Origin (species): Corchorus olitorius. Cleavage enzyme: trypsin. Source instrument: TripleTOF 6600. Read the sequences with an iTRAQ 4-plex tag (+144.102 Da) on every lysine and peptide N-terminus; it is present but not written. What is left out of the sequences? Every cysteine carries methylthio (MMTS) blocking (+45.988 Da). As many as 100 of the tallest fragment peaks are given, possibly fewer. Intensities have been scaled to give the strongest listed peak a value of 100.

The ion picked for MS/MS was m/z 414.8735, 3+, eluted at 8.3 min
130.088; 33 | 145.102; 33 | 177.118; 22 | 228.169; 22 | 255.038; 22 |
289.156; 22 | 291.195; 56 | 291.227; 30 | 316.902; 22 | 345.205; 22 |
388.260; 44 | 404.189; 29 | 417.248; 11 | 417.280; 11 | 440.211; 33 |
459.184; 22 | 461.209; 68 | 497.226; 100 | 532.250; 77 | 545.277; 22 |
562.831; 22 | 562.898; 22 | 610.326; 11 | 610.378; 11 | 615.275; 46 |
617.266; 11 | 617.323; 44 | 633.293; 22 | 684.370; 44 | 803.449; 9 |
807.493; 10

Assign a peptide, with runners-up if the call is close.
GSDGATIGCK 0.99

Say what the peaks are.
497.226 y3, 532.250 b5, 461.209 b4, 615.275 b6-H2O, 440.211 y2, 404.189 b3, 633.293 b6